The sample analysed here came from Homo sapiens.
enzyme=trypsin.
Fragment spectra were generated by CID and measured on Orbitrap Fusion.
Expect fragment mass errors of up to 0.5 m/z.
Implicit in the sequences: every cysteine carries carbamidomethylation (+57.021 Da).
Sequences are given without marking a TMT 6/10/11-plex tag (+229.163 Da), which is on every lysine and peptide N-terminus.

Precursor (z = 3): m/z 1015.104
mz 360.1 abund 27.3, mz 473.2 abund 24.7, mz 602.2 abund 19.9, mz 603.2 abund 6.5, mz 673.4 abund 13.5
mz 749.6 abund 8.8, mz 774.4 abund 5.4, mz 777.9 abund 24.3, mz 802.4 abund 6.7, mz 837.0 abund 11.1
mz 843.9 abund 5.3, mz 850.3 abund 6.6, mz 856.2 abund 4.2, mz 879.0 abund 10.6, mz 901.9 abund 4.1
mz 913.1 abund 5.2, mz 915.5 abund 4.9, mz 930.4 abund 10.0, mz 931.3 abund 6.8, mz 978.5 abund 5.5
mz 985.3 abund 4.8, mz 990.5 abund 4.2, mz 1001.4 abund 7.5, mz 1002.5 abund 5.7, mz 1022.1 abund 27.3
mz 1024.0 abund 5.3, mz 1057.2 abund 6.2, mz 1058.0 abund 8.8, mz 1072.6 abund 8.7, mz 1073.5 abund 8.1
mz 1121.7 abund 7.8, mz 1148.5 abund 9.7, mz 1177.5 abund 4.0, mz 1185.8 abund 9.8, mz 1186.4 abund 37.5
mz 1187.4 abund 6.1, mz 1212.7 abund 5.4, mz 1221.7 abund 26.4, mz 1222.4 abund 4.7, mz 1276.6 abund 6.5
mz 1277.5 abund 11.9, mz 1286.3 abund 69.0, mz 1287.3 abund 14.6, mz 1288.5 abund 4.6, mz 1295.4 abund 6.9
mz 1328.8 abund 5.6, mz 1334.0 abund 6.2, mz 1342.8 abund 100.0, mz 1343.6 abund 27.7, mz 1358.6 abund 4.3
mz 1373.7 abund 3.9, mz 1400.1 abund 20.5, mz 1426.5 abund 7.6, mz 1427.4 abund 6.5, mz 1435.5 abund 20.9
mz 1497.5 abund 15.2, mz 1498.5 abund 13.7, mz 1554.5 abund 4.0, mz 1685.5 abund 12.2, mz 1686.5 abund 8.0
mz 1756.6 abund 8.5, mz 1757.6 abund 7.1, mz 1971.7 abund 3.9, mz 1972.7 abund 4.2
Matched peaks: 360.1 y3, 473.2 y4 or b2, 602.2 y5, 603.2 y5 isotope, 673.4 y6, 777.9 b12 2+, 802.4 y7, 879.0 b14 2+, 930.4 y8, 931.3 y8 isotope, 1001.4 y9, 1002.5 y9 isotope, 1022.1 b17 2+, 1072.6 y10, 1121.7 b19 2+, 1148.5 b8, 1186.4 b20 2+, 1221.7 b21 2+, 1286.3 y24 2+ or b22 2+, 1295.4 b9, 1342.8 b23 2+, 1358.6 y13, 1400.1 b24 2+, 1426.5 b10, 1427.4 b10 isotope, 1435.5 b25 2+, 1497.5 b11, 1498.5 b11 isotope, 1554.5 b12, 1685.5 b13, 1686.5 b13 isotope, 1756.6 b14, 1757.6 b14 isotope, 1971.7 b16, 1972.7 b16 isotope
Shortlist:
#1 QDDADQDMM[+15.9949]MAGMASQAAQEAEINAR: fair
#2 QDDADQDM[+15.9949]MMAGMASQAAQEAEINAR: speculative
#3 QDDADQDMMM[+15.9949]AGMASQAAQEAEINAR: speculative
Positional isomers that this scan does not fully resolve.
Protein's organism: Homo sapiens
Neutral mass: 3042.290 Da